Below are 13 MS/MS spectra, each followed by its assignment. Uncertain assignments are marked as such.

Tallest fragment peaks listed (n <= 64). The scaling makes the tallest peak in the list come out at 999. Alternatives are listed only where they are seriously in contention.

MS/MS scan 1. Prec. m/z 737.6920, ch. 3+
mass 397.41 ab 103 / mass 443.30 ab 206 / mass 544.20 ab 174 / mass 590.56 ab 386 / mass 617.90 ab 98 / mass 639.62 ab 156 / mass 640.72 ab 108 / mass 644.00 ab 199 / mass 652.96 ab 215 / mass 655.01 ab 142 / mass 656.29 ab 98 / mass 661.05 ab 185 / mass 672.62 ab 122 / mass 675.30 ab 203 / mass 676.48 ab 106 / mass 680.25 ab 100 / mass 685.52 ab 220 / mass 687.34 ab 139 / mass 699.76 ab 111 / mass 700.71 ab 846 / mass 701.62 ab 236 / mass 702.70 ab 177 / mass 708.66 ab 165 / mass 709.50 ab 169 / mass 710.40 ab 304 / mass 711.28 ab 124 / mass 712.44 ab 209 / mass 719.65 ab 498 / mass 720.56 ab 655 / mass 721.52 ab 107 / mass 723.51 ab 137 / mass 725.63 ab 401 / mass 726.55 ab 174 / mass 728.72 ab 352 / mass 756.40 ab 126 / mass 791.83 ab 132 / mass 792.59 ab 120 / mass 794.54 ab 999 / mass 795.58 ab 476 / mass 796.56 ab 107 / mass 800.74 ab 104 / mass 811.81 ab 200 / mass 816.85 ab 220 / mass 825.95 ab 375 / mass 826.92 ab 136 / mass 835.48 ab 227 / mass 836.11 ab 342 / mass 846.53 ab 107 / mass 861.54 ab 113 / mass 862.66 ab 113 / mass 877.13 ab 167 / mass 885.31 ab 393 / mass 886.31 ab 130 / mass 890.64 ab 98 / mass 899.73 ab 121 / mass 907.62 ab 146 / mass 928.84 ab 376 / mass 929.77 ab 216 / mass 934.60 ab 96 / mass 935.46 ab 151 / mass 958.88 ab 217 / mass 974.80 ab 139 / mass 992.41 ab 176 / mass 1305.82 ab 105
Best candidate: EVDAFIDALNDTIGFFSSLH
Probability correct: 0.99
Source protein: cysteine desulfurase (SELMODRAFT_86206, D8R6F3)
Residues: 423-442
Fragment assignments:
mz,ion
443.30,y4
590.56,y5
644.00,b12-H2O++
652.96,b12++
675.30,b6
676.48,b6 iso1
700.71,b13-H2O++
709.50,b13++
794.54,y7
795.58,y7 iso1
811.81,b15++
861.54,b8
885.31,b16++
907.62,y8
928.84,b17++
934.60,y17++
992.41,y18++

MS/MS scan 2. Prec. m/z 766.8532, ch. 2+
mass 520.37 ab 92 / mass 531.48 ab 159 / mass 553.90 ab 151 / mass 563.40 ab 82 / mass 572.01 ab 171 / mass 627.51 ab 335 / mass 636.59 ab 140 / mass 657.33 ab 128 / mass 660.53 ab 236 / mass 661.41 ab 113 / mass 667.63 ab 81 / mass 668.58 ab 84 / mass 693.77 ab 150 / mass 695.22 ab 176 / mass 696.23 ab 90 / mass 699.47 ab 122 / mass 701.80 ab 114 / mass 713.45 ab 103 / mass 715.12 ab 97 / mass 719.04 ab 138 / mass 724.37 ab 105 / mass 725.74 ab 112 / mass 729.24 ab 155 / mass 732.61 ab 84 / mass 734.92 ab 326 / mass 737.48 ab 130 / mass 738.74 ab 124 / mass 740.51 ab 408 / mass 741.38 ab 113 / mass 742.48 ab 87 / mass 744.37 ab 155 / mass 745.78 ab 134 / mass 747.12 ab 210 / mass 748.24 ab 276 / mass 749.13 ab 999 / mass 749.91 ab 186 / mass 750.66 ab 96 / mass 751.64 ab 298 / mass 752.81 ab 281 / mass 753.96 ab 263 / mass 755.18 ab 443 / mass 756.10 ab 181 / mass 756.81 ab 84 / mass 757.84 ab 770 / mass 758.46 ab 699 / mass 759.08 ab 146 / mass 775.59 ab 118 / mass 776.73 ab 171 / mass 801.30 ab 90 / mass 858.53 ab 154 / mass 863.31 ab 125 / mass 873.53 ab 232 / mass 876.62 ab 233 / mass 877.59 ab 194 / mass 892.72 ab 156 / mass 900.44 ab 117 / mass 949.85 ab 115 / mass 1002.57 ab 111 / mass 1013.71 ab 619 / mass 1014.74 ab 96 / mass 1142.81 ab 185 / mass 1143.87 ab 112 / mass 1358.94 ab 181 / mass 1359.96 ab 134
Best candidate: FNEEHTDEKLDR
Probability correct: 0.99
Source protein: Amidase domain-containing protein (SELMODRAFT_234908, D8SRE6)
Residues: 370-381
Fragment assignments:
mz,ion
520.37,b4
531.48,y4
572.01,y9++
627.51,y10-H2O++
636.59,y10++
657.33,b5
660.53,y5
661.41,y5 iso1
740.51,b6-H2O
741.38,b6-H2O iso1
757.84,prec-H2O++
775.59,y6
873.53,b7
876.62,y7
1002.57,b8
1013.71,y8
1014.74,y8 iso1
1142.81,y9
1143.87,y9 iso1

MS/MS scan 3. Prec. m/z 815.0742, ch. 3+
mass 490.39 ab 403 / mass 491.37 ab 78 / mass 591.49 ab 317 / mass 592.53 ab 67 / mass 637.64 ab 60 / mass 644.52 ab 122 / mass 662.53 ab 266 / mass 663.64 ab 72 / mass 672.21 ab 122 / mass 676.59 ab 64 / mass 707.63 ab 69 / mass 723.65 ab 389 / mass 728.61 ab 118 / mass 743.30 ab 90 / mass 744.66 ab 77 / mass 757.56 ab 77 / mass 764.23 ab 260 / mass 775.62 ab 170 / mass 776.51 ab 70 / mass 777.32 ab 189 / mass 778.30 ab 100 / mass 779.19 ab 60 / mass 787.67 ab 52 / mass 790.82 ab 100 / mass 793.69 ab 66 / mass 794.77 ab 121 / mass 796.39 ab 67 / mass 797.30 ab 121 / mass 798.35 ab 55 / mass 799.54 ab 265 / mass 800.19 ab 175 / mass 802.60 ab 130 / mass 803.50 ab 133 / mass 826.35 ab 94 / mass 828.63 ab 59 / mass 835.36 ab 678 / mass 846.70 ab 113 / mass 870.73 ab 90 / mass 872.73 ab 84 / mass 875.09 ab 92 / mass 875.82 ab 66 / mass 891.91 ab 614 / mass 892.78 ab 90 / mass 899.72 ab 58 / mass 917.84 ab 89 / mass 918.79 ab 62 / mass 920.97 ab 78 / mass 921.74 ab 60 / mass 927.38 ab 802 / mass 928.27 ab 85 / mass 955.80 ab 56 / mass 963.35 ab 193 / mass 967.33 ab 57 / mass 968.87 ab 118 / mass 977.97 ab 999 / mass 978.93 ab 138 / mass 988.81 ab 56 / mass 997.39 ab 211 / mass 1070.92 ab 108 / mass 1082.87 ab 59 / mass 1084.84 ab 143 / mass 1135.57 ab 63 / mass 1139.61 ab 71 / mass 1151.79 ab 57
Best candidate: TAFEDAHQLSELLAAAIATGEER
Probability correct: 0.90
Fragment assignments:
mz,ion
490.39,y4
491.37,y4 iso1
591.49,y5
592.53,y5 iso1
644.52,y6-H2O
662.53,y6
663.64,y6 iso1
672.21,b12++
728.61,b13++
757.56,y7-H2O
775.62,y7
776.51,y7 iso1
799.54,b15++
828.63,y8-H2O
835.36,b16++
846.70,y8
891.91,b17++
899.72,y9-H2O
917.84,y9
918.79,y9 iso1
927.38,b18++
968.87,b19-H2O++
977.97,b19++
988.81,y10
1070.92,b21++

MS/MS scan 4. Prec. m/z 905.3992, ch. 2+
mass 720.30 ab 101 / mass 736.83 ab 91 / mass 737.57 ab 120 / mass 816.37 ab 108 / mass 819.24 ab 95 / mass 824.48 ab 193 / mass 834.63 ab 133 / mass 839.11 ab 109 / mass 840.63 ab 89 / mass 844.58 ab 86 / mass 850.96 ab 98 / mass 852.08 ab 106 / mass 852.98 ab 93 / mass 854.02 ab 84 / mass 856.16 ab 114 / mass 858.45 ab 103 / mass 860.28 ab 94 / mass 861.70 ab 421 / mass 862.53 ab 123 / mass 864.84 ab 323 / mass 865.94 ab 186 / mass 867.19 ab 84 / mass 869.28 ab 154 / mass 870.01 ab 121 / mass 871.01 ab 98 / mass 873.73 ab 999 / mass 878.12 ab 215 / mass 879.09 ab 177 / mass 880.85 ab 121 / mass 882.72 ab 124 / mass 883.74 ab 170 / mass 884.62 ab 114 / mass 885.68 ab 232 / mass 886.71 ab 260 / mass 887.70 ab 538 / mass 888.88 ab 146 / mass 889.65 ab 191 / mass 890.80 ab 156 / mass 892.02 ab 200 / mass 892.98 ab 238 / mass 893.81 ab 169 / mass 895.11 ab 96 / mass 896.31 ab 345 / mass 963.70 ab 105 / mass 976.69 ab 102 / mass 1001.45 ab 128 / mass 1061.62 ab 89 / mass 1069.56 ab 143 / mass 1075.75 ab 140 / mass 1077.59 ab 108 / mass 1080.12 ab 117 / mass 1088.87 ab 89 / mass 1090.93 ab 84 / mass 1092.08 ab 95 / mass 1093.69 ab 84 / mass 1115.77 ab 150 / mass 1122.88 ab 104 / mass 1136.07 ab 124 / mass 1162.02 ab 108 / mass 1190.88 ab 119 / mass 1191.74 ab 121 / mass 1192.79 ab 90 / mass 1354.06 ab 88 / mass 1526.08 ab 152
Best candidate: HM[Oxidation]TAYDVDNWLGTDR
Probability correct: 0.90
Fragment assignments:
mz,ion
834.63,b7
861.70,y7
862.53,y7 iso1
896.31,prec-H2O++
976.69,y8
1075.75,y9
1190.88,y10
1526.08,y13

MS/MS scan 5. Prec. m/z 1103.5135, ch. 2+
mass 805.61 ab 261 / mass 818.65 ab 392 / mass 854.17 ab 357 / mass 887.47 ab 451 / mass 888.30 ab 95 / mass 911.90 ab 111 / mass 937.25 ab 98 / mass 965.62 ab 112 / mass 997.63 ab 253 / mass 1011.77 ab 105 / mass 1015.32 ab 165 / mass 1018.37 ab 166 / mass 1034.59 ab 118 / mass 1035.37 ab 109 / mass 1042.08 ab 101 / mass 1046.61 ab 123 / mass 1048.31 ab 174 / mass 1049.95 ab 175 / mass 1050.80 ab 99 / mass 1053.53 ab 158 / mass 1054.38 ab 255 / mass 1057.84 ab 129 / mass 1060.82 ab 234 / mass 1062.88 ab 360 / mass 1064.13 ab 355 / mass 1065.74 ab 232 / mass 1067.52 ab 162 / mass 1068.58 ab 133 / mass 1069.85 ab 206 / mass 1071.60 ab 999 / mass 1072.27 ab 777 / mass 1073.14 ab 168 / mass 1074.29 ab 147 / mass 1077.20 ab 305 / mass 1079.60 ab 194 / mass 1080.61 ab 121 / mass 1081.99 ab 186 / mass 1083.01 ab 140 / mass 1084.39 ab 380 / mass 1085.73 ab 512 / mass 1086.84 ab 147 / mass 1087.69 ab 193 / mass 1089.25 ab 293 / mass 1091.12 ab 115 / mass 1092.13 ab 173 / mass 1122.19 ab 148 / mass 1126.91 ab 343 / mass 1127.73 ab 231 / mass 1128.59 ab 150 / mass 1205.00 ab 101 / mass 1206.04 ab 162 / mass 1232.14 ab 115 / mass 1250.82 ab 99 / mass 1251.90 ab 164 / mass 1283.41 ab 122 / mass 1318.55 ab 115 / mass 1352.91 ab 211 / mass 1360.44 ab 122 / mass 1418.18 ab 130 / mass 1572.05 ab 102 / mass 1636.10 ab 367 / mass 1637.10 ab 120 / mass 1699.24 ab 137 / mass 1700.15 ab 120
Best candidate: IVGDDAPGETWHM[Oxidation]VFTTEGK
Probability correct: 0.90
Fragment assignments:
mz,ion
818.65,y14++
854.17,y15++
911.90,y16++
997.63,y18++
1065.74,y9
1251.90,y10
1352.91,y11
1636.10,y14
1637.10,y14 iso1

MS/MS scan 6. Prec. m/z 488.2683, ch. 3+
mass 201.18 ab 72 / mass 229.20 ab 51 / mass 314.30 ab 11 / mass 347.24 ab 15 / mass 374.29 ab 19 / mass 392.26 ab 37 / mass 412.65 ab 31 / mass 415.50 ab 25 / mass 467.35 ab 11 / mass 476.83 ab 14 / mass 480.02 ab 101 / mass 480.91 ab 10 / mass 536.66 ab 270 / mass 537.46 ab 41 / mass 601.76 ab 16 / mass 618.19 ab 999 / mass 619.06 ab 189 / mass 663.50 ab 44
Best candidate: DLYLEAVGADLKR
Probability correct: 0.90
Fragment assignments:
mz,ion
201.18,a2
229.20,b2
392.26,b3
415.50,y8++
480.02,y9++
536.66,y10++
618.19,y11++

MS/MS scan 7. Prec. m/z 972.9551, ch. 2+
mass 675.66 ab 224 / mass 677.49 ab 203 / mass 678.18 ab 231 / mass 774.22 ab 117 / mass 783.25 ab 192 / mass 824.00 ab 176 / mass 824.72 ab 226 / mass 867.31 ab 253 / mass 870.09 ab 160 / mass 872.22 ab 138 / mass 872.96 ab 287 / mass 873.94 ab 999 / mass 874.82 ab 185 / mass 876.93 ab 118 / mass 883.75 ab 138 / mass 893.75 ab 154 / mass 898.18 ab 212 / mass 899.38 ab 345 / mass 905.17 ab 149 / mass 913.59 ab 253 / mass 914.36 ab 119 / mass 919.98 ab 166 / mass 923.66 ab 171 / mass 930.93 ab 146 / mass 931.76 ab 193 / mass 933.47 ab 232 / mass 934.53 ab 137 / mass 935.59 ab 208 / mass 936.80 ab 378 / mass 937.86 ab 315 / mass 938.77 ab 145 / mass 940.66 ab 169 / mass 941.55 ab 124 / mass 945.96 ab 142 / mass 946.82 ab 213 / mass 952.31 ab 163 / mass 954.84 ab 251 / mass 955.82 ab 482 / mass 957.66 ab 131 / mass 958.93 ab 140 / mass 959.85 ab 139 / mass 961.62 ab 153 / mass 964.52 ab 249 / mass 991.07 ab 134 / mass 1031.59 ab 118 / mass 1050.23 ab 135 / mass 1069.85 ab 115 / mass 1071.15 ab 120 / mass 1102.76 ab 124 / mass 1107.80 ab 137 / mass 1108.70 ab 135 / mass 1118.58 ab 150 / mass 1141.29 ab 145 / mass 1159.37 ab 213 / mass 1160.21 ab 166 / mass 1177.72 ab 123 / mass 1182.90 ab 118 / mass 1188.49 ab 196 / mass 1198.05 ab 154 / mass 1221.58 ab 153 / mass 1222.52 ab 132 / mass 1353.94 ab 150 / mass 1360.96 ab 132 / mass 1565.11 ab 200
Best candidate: QTLLEEEFMSM[Oxidation]ISNEK
Probability correct: 0.75
Alternative assignments: QTLLEEEFM[Oxidation]SMISNEK, 0.15
These differ only in where the modification sits.
Source protein: NmrA-like domain-containing protein (SELMODRAFT_233106, D8S4D3)
Residues: 242-257
Fragment assignments (best match):
mz,ion
824.72,y7
955.82,y8
1102.76,y9
1360.96,y11

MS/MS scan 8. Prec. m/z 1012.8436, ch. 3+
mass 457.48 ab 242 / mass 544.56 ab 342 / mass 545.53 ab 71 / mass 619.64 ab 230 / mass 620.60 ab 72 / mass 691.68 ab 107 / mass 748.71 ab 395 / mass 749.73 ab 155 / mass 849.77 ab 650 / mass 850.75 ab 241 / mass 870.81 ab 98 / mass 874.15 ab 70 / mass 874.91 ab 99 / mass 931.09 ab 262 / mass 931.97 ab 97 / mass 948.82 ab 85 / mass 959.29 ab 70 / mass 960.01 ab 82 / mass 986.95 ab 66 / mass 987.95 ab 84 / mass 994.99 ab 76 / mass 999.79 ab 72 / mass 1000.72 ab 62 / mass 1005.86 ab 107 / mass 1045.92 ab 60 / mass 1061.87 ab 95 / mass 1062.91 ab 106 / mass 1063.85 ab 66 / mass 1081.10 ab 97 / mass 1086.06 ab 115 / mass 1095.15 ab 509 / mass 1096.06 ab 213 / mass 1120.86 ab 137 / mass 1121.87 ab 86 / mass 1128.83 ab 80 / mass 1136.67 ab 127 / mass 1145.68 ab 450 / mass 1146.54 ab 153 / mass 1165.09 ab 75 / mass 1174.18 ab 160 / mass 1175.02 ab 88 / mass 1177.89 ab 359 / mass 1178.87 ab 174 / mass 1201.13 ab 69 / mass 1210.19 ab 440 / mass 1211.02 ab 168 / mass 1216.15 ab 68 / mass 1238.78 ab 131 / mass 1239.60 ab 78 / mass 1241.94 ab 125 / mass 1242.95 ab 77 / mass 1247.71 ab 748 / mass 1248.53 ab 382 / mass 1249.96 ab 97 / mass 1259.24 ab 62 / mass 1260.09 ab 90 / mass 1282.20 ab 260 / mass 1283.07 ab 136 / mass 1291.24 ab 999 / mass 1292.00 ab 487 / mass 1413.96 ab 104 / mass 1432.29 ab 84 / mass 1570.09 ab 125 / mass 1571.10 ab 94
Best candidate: KFPFVPGLEGM[Oxidation]GVIEELGDGVTGFSPGQR
Probability correct: 0.90
Fragment assignments:
mz,ion
457.48,y4
544.56,y5
545.53,y5 iso1
619.64,b5
620.60,b5 iso1
691.68,y6
748.71,y7
749.73,y7 iso1
849.77,y8
850.75,y8 iso1
874.15,b16++
948.82,y9
959.29,b18++
1005.86,y10
1120.86,y11
1121.87,y11 iso1
1177.89,y12
1178.87,y12 iso1
1259.24,y25++

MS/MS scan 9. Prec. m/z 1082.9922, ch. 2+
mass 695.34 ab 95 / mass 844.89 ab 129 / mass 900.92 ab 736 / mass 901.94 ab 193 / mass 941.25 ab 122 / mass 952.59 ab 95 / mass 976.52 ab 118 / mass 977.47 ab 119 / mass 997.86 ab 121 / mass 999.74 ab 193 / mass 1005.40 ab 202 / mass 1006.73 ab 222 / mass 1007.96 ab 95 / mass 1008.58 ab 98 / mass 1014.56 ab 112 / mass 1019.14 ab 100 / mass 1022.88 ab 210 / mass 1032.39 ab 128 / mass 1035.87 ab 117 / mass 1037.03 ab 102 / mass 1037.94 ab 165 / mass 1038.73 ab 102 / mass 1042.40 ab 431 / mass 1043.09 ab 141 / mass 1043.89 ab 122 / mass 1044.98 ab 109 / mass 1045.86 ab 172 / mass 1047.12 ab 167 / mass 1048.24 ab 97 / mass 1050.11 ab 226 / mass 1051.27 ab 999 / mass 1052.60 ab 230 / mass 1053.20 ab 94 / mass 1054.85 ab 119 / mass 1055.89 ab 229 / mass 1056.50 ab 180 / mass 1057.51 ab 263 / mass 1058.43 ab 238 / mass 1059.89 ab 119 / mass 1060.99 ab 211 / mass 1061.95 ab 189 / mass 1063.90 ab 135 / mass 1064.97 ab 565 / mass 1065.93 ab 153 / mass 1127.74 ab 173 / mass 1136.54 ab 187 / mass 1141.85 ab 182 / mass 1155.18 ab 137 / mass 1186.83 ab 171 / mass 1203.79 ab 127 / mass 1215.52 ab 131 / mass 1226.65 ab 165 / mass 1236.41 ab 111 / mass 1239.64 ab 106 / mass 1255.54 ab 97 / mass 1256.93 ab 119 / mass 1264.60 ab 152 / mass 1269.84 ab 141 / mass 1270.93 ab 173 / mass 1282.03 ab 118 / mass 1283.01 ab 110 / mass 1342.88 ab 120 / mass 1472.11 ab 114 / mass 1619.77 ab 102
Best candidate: HWQSLNEETGGM[Oxidation]NDVLYR
Probability correct: 0.60
Alternative assignments: something else, 0.40
Fragment assignments:
mz,ion
1014.56,y17++
1239.64,b11

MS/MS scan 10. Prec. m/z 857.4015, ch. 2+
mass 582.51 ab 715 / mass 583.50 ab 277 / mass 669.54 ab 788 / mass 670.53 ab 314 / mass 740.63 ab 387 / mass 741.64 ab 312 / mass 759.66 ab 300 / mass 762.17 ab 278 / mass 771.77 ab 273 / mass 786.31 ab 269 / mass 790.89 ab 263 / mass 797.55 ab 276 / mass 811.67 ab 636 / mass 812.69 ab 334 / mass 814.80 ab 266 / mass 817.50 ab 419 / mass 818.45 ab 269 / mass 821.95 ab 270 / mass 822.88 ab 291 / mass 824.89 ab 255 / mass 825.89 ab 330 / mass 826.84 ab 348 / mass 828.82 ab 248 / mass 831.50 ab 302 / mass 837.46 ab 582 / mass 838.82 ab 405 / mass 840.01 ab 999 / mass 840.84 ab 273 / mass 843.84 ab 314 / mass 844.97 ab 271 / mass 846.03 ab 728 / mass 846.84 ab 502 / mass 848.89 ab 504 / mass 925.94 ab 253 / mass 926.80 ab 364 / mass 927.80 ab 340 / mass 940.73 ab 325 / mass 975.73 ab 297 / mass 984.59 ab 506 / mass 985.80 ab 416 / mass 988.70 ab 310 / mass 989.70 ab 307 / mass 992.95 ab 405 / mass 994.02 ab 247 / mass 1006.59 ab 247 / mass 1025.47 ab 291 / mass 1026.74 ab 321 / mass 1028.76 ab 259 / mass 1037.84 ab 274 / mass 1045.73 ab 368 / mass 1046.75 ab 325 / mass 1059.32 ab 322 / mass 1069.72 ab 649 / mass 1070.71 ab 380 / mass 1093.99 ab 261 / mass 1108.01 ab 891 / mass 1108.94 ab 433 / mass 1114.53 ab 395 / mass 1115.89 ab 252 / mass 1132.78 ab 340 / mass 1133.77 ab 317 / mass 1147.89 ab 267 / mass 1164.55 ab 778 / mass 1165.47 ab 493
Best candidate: WMLDVEEAASPYFR
Probability correct: 0.90
Fragment assignments:
mz,ion
582.51,y4
583.50,y4 iso1
669.54,y5
670.53,y5 iso1
740.63,y6
811.67,y7
812.69,y7 iso1
848.89,prec-H2O++
940.73,y8
1045.73,b9
1069.72,y9
1070.71,y9 iso1
1132.78,b10

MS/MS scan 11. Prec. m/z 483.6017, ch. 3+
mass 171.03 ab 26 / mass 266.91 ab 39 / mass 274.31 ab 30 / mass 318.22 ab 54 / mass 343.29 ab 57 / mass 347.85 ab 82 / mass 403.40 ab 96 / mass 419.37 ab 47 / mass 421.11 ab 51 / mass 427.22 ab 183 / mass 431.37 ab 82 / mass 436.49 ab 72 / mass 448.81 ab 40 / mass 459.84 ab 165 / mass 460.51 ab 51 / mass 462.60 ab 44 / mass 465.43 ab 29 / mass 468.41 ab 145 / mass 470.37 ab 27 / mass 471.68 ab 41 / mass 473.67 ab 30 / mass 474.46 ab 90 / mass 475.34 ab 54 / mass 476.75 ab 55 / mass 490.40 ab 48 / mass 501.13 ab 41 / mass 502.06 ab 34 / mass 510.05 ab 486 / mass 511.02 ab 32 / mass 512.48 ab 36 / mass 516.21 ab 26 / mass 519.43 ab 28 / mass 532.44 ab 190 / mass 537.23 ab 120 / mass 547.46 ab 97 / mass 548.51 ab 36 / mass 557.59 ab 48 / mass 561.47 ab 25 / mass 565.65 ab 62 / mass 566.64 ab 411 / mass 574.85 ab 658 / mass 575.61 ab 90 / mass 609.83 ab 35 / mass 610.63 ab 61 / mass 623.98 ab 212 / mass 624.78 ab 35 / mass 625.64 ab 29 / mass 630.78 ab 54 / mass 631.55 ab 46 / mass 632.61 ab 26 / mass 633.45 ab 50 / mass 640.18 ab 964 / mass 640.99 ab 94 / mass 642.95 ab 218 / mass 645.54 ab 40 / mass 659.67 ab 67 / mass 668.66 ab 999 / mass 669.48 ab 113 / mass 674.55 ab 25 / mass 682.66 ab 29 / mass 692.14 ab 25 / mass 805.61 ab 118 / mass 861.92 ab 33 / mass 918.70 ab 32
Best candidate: LGFIFTHTISQGK
Probability correct: 0.99
Fragment assignments:
mz,ion
171.03,b2
318.22,b3
419.37,y4
427.22,y11+++ or y8-H2O++
431.37,b4
510.05,y9++
532.44,y5
566.64,y10++
633.45,y6
640.18,y11++
642.95,b12-H2O++
668.66,y12++

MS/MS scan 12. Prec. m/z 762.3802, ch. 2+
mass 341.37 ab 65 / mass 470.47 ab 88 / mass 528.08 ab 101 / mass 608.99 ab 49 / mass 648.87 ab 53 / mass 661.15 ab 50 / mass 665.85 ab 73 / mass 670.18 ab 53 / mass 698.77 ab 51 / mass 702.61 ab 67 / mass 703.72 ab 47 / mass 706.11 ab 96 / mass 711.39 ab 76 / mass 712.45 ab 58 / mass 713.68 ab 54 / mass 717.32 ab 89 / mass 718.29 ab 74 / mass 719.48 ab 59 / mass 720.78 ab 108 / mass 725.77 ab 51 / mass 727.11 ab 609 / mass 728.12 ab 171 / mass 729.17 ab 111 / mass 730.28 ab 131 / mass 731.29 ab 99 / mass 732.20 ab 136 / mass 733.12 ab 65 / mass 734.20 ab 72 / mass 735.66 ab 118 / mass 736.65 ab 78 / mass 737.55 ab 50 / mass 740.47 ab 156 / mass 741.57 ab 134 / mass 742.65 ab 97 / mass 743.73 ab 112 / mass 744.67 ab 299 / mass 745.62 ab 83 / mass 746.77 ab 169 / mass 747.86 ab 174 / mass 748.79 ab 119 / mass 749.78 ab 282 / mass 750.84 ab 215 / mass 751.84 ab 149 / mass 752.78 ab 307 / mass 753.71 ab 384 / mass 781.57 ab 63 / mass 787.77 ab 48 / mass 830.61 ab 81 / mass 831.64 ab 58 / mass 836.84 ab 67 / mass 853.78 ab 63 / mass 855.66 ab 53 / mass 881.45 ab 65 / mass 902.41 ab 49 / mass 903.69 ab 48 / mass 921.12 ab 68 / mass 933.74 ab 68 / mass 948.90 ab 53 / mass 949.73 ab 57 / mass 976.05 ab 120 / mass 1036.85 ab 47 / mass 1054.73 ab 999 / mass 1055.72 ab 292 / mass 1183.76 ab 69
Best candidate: INLEPGQLMEHDK
Probability correct: 0.99
Fragment assignments:
mz,ion
341.37,b3
470.47,b4
528.08,y9++
706.11,y12++
735.66,b7-NH3
753.71,prec-H2O++
1054.73,y9
1055.72,y9 iso1
1183.76,y10

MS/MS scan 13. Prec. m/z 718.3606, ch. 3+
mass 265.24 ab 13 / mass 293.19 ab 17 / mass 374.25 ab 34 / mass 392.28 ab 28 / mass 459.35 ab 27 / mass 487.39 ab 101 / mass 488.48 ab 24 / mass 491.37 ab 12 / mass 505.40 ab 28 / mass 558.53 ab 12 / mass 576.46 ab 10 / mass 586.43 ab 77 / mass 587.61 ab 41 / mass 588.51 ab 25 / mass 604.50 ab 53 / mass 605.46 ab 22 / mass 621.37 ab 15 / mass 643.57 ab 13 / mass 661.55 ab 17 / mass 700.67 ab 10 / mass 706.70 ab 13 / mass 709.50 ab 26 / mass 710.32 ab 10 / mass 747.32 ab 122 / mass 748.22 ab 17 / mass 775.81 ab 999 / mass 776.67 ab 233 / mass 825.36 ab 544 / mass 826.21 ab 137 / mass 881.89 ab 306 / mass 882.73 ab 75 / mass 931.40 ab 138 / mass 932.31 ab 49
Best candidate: EYVIVGGGNSAGYLAHAFAEK
Probability correct: 0.90
Fragment assignments:
mz,ion
293.19,b2
374.25,b3-H2O
392.28,b3
487.39,b4-H2O
488.48,b4-H2O iso1
505.40,b4
586.43,b5-H2O
604.50,b5
605.46,b5 iso1
709.50,y14-H2O++
747.32,y15++
775.81,y16++
825.36,y17++
881.89,y18++
931.40,y19++

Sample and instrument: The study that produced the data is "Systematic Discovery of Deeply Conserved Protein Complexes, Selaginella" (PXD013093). Species sampled: Selaginella moellendorffii. Enzyme used for proteolysis: trypsin. Instrument: Orbitrap Fusion Lumos. Fragment m/z values are accurate only to about 0.5.